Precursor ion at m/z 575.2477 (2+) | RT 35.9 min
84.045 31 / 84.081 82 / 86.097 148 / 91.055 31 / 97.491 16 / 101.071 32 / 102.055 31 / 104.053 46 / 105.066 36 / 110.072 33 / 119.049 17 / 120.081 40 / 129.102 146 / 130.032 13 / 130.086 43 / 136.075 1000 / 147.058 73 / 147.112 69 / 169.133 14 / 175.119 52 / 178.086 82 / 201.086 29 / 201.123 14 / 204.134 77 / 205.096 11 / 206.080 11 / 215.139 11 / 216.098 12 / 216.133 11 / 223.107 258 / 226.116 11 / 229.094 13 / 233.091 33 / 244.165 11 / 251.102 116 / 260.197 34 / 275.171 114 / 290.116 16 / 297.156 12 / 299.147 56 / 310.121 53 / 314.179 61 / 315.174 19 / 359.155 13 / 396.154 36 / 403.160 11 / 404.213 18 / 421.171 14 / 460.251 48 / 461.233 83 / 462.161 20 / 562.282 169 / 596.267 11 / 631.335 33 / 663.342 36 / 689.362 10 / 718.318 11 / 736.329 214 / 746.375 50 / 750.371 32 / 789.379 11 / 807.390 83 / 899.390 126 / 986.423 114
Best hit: YSYC[+71.0371]TGEAGK (good)
Modified residues: propionamide on C4
Error: +0.0 ppm
Share of listed intensity explained: 68%
Bonds covered: 9 of 9
Protein match: Pre-mRNA-splicing factor SLU7 (Slu7, Q8BHJ9)
Precursor neutral mass: 1148.481 Da
Explained peaks:
- y1, 147.112
- y2, 204.134
- y3, 275.171
- y4, 404.213
- y5, 461.233
- y6, 562.282
- y7, 736.329
- y8, 899.390
- y9, 986.423
- b2, 251.102
- y1-H2O, 129.102
- y1-NH3, 130.086
- y7-H2O, 718.318
- b2-H2O, 233.091
- b3-H2O, 396.154
- a2, 223.107
- internal-EA, 201.086
- internal-TGEA, 359.155
- internal-C[+71.0371]TGE, 462.161
- imm. E-H2O, 84.045
- imm. K-NH3, 84.081
- imm. E, 102.055
- imm. Y, 136.075

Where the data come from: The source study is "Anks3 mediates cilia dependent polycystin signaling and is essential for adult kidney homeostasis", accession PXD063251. Organism(s): Mus musculus. The sample: strain: Pkd1 flox/flox; Pax8rtTA; TetOCre; material: primary kidney cell culture; extract: anti-Anks3 immunoprecipitate, 75 kDa gel band. Proteins were proteolysed with trypsin. What were the spectra measured on? Q Exactive Plus.